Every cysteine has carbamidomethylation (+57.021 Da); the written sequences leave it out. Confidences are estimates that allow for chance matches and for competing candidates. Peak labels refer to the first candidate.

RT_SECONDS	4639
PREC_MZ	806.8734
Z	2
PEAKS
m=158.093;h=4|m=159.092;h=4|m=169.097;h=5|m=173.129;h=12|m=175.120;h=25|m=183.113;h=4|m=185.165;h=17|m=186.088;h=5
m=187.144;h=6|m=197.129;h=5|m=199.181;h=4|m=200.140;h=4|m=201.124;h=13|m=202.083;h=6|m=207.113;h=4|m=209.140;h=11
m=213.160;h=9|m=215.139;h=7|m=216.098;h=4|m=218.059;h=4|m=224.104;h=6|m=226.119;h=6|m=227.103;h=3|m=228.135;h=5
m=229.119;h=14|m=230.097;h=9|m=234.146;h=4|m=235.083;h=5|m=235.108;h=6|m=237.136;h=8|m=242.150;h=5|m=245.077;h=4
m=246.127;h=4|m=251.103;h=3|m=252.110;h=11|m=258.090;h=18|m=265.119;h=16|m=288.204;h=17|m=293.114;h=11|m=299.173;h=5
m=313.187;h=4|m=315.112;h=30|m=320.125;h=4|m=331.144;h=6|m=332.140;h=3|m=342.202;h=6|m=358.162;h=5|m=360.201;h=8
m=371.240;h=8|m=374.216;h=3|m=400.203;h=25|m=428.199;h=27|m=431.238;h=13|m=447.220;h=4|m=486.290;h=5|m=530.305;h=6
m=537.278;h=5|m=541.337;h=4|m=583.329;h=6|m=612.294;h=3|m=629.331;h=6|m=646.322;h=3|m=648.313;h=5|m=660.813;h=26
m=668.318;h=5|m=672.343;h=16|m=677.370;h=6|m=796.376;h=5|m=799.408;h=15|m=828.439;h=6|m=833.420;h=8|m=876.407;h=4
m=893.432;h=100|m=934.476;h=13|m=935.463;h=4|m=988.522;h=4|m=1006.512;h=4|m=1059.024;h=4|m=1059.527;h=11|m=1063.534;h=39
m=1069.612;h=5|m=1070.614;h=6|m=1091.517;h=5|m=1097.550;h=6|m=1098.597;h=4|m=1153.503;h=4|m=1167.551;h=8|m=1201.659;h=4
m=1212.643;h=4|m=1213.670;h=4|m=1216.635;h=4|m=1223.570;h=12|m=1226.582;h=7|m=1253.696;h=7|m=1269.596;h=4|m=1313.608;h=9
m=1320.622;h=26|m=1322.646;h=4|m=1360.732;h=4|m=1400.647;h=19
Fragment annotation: 175.120 (y1), 374.216 (y3), 537.278 (y4), 668.318 (y5), 796.376 (y6), 893.432 (y7), 447.220 (y7^2+), 1006.512 (y8), 1063.534 (y9), 1223.570 (y10), 612.294 (y10^2+), 1320.622 (y11), 660.813 (y11^2+), 293.114 (b2), 158.093 (y1-17), 876.407 (y7-17), 265.119 (a2), 315.112 (PCG internal), 331.144 (CGL internal), 428.199 (PCGL internal)
Top candidate: YEPCGLPQMYAQR (99%)
Mods: only the fixed ones; Calculated monoisotopic mass: 1611.7174 Da; Error: +9.2 ppm; Explained intensity: 39%; Backbone bonds with an ion: 10 of 12; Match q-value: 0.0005; Observed mass: 1611.732 Da; Residues whose order the peaks leave open: Y1-E2, A11-Q12

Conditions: Digested with trypsin. The instrument used was Q Exactive.